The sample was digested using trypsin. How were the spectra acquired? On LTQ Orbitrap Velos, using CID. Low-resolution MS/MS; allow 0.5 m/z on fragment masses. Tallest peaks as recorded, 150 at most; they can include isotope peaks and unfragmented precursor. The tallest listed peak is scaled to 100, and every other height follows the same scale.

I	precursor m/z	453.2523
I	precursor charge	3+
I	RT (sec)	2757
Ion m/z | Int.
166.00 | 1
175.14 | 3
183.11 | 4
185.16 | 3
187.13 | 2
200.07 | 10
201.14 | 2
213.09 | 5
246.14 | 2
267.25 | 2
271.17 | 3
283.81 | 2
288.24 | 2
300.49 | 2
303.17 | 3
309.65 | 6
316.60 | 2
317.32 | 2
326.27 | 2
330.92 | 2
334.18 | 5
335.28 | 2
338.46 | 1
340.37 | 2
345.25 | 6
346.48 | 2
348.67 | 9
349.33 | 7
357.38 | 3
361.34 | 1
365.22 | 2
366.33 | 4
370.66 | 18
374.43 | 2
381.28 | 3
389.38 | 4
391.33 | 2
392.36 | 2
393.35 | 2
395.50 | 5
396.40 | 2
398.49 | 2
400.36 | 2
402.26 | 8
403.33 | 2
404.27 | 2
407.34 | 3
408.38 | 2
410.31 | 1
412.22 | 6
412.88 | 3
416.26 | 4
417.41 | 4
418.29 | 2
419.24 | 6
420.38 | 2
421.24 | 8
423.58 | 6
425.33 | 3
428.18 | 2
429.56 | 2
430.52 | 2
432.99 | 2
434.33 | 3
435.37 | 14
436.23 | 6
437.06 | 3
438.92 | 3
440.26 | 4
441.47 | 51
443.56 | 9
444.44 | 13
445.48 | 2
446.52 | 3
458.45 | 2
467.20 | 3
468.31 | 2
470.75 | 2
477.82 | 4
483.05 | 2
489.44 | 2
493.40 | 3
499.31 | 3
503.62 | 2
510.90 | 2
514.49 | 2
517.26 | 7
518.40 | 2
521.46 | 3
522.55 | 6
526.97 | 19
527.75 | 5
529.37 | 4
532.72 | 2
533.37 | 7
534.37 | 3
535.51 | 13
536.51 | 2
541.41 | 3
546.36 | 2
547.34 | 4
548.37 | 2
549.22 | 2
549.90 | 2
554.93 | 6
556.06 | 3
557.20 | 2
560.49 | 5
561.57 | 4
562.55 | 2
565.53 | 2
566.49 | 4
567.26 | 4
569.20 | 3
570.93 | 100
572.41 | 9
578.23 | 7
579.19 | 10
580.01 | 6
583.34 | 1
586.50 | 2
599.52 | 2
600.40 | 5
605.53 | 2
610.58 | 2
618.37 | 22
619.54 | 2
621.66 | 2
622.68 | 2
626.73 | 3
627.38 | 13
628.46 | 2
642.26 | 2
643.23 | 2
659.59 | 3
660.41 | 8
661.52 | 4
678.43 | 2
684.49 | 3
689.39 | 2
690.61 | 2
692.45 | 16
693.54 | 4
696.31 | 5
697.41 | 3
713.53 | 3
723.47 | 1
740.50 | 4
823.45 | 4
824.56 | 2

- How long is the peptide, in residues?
  12 residues in total.

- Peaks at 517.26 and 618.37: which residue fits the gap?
  The interval measures 101.11 and matches threonine (T), residue mass 101.05.

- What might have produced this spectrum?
  - AQAENLLTQTLR (very strong, 99%)

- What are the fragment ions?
  175.14 = y1 | 200.07 = b2 | 370.66 = b7++ | 421.24 = b8++ | 517.26 = y4 | 518.40 = y4 iso1 | 526.97 = b10-H2O++ | 535.51 = y9-H2O++ or b10++ | 570.93 = y10-H2O++ | 618.37 = y5 | 619.54 = y5 iso1 | 627.38 = b6 | 628.46 = b6 iso1

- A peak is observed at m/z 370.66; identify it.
  The peak at m/z 370.66 belongs to b7++, i.e. the first 7 residues (AQAENLL), charge 2+.

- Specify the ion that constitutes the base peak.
  The signal at m/z 570.93 corresponds to y10-H2O++, namely the last 10 residues (AENLLTQTLR), charge 2+ after loss of water.